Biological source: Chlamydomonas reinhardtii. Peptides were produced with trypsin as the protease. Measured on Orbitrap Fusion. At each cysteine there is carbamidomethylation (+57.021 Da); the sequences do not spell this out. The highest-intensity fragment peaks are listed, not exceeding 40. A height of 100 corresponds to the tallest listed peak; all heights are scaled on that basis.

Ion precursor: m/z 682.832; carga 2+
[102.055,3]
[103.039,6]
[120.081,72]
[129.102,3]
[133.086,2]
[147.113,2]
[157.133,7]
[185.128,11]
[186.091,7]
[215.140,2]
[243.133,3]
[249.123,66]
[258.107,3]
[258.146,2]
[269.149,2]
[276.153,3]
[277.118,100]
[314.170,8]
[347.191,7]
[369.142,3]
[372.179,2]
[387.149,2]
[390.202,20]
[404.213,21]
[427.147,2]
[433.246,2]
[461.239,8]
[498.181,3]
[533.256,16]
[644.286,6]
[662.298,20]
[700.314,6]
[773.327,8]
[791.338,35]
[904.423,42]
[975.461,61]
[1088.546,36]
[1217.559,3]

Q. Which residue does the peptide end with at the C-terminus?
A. Lysine [K].

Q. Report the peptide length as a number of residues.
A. The peptide is 12 residues long.

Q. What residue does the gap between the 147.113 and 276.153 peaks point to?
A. The peaks are 129.040 apart, matching glutamate (E) with residue mass 129.043.

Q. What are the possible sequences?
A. FEIALEEEGAEK
Estimated probability: 99%
Close rivals: none found

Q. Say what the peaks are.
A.
| m/z | ion |
|---|---|
| 147.113 | y1 |
| 276.153 | y2 |
| 347.191 | y3 |
| 404.213 | y4 |
| 533.256 | y5 |
| 662.298 | y6 |
| 791.338 | y7 |
| 904.423 | y8 |
| 975.461 | y9 |
| 1088.546 | y10 |
| 277.118 | b2 |
| 390.202 | b3 |
| 461.239 | b4 |
| 129.102 | y1-H2O |
| 258.146 | y2-H2O |
| 644.286 | y6-H2O |
| 773.327 | y7-H2O |
| 249.123 | a2 |
| 433.246 | a4 |
| 157.133 | internal IA-CO |
| 185.128 | internal IA |
| 215.140 | internal EI-CO |
| 243.133 | internal EI |
| 258.107 | internal EGA |
| 314.170 | internal EIA |
| 372.179 | internal LEE |
| 387.149 | internal EEGA |
| 102.055 | E immonium |
| 120.081 | F immonium |

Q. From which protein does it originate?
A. Acyl carrier protein (CHLRE_13g577100v5, Q6UKY5), residues 86 to 97.

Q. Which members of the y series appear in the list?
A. y1, y2, y3, y4, y5, y6, y7, y8, y9 and y10.

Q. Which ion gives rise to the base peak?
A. The peak at m/z 277.118 is b2: the first 2 residues (FE), charge 1+.